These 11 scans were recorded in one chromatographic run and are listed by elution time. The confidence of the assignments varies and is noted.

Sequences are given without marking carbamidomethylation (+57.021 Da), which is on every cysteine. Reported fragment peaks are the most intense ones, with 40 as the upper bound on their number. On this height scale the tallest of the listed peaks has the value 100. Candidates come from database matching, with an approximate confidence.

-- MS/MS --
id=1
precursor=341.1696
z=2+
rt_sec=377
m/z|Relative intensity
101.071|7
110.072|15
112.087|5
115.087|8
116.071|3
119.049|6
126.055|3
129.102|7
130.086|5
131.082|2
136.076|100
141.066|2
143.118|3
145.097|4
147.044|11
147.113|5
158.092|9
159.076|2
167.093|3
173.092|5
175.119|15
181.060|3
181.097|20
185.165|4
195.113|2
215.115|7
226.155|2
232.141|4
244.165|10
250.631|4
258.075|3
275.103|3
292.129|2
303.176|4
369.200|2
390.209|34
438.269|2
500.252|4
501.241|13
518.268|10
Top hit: SGFASGR
Probability correct: 75%
Not ruled out: something unlisted 25%
Fragment annotation: 112.09 (imm R-NH3); 158.09 (y1-NH3); 175.12 (y1); 215.12 (y2-NH3); 232.14 (y2); 292.13 (b3); 390.21 (y4)

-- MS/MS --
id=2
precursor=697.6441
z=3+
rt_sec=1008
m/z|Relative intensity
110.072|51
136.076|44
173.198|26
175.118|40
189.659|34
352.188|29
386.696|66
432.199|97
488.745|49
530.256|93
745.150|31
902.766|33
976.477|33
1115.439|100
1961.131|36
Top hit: ARPSPGHCLPEDEDPEER
Probability correct: 90%
Modified residues: only the fixed ones
Precursor mass error: -0.9 ppm
Explained intensity: 65%
Bonds covered: 5 of 17
Taxon: Homo sapiens
Fragment annotation: 110.07 (imm H); 175.12 (y1); 352.19 (b7++); 432.20 (b8++); 488.75 (b9++); 530.26 (y4); 976.48 (b9); 1115.44 (y9)

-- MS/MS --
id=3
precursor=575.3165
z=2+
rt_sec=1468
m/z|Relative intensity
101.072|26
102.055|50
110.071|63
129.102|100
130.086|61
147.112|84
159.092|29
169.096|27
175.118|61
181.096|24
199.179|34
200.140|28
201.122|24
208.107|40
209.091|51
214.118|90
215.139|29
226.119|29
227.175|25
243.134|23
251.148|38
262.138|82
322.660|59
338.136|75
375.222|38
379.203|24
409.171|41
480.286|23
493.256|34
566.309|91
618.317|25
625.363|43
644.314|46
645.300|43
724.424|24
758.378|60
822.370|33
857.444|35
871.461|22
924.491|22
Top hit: QPEAVHLLDK
Probability correct: 99%
Modified residues: none
Precursor mass error: -0.5 ppm
Explained intensity: 72%
Bonds covered: 5 of 9
Taxon: Homo sapiens
Fragment annotation: 101.07 (a1); 102.06 (imm E); 110.07 (imm H); 129.10 (y1-H2O); 130.09 (y1-NH3); 147.11 (y1); 199.18 (internal LL-CO); 208.11 (b2-H2O); 209.09 (b2-NH3); 226.12 (b2); 227.18 (internal LL); 251.15 (internal HL); 262.14 (y2); 322.66 (b6-H2O++); 338.14 (b3-NH3); 375.22 (y3); 379.20 (b7-H2O++); 409.17 (b4-NH3); 493.26 (b9-H2O++); 566.31 (precursor-H2O++); 625.36 (y5); 644.31 (b6-H2O); 645.30 (b6-NH3); 758.38 (b7-NH3); 871.46 (b8-NH3)

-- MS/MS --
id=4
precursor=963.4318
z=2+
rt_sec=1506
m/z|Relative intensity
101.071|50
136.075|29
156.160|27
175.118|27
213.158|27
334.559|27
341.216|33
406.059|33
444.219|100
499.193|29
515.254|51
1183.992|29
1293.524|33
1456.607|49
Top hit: VLQEYTSDDM(ox)NVAPGDR
Probability correct: 90%
Modified residues: oxidation on M10
Precursor mass error: +0.9 ppm
Explained intensity: 73%
Bonds covered: 7 of 16
Taxon: Homo sapiens
Fragment annotation: 101.07 (imm Q); 136.08 (imm Y); 175.12 (y1); 213.16 (b2); 341.22 (b3); 444.22 (y4); 515.25 (y5); 1293.52 (y12); 1456.61 (y13)

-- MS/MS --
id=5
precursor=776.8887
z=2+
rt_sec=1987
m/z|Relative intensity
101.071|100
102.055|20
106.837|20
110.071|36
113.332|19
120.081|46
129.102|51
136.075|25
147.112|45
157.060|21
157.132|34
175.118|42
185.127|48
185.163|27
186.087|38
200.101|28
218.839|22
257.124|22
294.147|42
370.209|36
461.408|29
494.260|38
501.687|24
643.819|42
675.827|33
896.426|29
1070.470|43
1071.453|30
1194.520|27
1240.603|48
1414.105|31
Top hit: IAQGLSSESWSIM(ox)K
Probability correct: 99%
Modified residues: oxidation on M13
Precursor mass error: +1.6 ppm
Explained intensity: 54%
Bonds covered: 8 of 13
Taxon: Homo sapiens
Fragment annotation: 101.07 (imm Q); 102.06 (imm E); 129.10 (y1-H2O); 147.11 (y1); 157.13 (a2); 185.13 (b2); 257.12 (internal AQG); 294.15 (y2); 370.21 (b4); 494.26 (y4); 675.83 (y12-H2O++); 896.43 (y7); 1070.47 (y9); 1240.60 (y11)

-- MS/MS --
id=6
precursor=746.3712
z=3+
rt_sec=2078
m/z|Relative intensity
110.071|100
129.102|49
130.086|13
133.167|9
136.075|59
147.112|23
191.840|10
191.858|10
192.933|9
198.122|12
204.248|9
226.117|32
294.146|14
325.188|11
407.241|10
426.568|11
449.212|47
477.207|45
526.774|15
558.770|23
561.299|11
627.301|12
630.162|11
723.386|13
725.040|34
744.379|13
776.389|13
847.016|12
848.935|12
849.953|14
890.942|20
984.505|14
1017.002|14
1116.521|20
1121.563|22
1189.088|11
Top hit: (pyro)-QLDHPLPTVHPQVTYAYM(ox)K
Probability correct: 90%
Modified residues: cyclisation to pyroglutamate on the N-terminus and oxidation on M18
Precursor mass error: -3.1 ppm
Explained intensity: 78%
Bonds covered: 7 of 18
Taxon: Homo sapiens
Fragment annotation: 110.07 (imm H); 129.10 (y1-H2O); 130.09 (y1-NH3); 136.08 (imm Y); 147.11 (y1); 198.12 (internal PQ-CO); 226.12 (internal PQ); 294.15 (y2); 325.19 (internal PQV); 449.21 (a4); 477.21 (b4); 526.77 (y9-CH4SO++); 558.77 (y9++); 561.30 (b10++); 627.30 (y10++); 723.39 (b13++); 725.04 (precursor-CH4SO+++); 890.94 (b16++); 984.51 (b9); 1116.52 (y9); 1121.56 (b10)

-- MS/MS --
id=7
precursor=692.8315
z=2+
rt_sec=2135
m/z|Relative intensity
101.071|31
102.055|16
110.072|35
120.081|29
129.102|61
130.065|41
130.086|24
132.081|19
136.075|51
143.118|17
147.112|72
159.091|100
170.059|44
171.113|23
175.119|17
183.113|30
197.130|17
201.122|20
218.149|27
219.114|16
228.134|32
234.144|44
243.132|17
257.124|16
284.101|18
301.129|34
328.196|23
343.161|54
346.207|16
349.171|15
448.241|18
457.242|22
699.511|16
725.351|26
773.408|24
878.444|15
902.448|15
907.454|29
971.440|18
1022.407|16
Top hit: WGGIM(ox)VYNVDSK
Probability correct: 99%
Modified residues: oxidation on M5
Precursor mass error: -0.6 ppm
Explained intensity: 45%
Bonds covered: 7 of 11
Taxon: Homo sapiens
Fragment annotation: 129.10 (y1-H2O); 130.09 (y1-NH3); 136.08 (imm Y); 147.11 (y1); 159.09 (imm W); 228.13 (internal GGI); 234.14 (y2); 301.13 (b3); 349.17 (y3); 448.24 (y4); 725.35 (y6); 907.45 (y8-CH4SO); 971.44 (y8)

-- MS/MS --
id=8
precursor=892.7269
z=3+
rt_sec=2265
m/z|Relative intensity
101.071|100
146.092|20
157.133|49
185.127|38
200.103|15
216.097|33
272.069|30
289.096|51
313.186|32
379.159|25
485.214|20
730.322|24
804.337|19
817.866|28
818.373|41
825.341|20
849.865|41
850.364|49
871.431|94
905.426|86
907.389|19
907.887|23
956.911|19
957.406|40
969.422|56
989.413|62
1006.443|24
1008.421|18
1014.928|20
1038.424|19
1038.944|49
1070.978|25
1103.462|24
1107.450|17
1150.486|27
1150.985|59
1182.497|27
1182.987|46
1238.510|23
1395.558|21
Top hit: LAQCQVYDMRPETDPQSM(ox)FGMR
Probability correct: 40%
Not ruled out: LAQCQVYDMRPETDPQSMFGM(ox)R 20%; something unlisted 40%
Too few site-determining ions to place the modification firmly.
Fragment annotation for the first candidate: 101.07 (imm Q); 157.13 (a2); 185.13 (b2); 313.19 (b3); 485.21 (y8++); 817.87 (y14-CH4SO++); 818.37 (y14-CH4SO++ isotope); 849.87 (y14++); 850.36 (y14++ isotope); 905.43 (y8-CH4SO); 907.39 (y15++); 907.89 (y15++ isotope); 969.42 (y8); 1150.49 (y19-CH4SO++); 1150.99 (y19-CH4SO++ isotope); 1182.50 (y19++)

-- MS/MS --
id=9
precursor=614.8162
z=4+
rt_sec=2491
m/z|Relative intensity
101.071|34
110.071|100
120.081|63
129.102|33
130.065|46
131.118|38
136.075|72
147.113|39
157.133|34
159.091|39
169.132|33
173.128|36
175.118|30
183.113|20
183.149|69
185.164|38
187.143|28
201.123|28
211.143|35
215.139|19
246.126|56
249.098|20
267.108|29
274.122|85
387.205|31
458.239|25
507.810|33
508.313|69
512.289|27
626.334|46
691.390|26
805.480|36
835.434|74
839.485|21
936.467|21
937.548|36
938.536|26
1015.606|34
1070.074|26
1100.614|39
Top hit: ICLAQNSPSTFHYVLVNSLHR
Probability correct: 90%
Modified residues: only the fixed ones
Precursor mass error: -3.0 ppm
Explained intensity: 50%
Bonds covered: 9 of 20
Taxon: Homo sapiens
Fragment annotation: 101.07 (imm Q); 110.07 (imm H); 120.08 (imm F); 136.08 (imm Y); 173.13 (internal SL-CO); 175.12 (y1); 183.11 (internal SL-H2O); 201.12 (internal SL); 246.13 (a2); 274.12 (b2); 387.21 (b3); 458.24 (b4); 512.29 (y4); 626.33 (y5); 835.43 (y14++); 937.55 (y8); 1100.61 (y9)

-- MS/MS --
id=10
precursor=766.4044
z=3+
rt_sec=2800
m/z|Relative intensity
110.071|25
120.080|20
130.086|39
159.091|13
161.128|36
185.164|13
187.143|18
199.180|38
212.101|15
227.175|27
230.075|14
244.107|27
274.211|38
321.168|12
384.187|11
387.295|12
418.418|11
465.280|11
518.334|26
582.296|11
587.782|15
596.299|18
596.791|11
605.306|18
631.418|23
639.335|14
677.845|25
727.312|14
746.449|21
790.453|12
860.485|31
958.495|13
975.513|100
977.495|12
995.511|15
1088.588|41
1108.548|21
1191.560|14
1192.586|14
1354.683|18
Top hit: (pyro)-QLEETKALQGQISSQQVAVEK
Probability correct: 60%
Not ruled out: something unlisted 40%
Fragment annotation: 130.09 (y1-NH3); 596.30 (b11-H2O++); 596.79 (b11-NH3++); 605.31 (b11++); 958.50 (y9-NH3); 975.51 (y9); 1088.59 (y10); 1192.59 (b11-NH3)

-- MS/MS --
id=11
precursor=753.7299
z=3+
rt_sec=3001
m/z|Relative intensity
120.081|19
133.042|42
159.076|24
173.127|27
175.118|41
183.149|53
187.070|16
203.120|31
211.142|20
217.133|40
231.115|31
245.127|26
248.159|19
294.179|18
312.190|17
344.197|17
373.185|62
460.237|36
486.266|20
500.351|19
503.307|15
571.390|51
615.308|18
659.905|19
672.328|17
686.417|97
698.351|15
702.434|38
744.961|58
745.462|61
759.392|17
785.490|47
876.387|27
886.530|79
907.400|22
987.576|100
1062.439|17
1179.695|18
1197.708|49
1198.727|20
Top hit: DAPFQLETCPLTTVDALVLR
Probability correct: 99%
Modified residues: only the fixed ones
Precursor mass error: +2.7 ppm
Explained intensity: 67%
Bonds covered: 10 of 19
Taxon: Homo sapiens
Fragment annotation: 120.08 (imm F); 133.04 (imm C(cam)); 159.08 (a2); 175.12 (y1); 183.15 (internal PL-CO); 187.07 (b2); 211.14 (internal PL); 217.13 (internal PF-CO); 245.13 (internal PF); 294.18 (internal PLT-H2O); 312.19 (internal PLT); 373.19 (internal PFQ); 486.27 (internal PFQL); 500.35 (y4); 571.39 (y5); 615.31 (internal PFQLE); 672.33 (b6); 686.42 (y6); 785.49 (y7); 886.53 (y8); 987.58 (y9); 1062.44 (b9); 1179.70 (y11-H2O); 1197.71 (y11)

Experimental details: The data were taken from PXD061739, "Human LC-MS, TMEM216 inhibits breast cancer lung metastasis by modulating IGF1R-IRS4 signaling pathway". The sample under study is from Homo sapiens. Anti-Flag affinity purification from Flag-TMEM216 293FT cell extracts, SDS-PAGE with Coomassie staining, band excision, trypsin digestion, nanoLC-MS/MS on Q Exactive, MASCOT search. Protease used: trypsin. These are HCD spectra acquired on Q Exactive.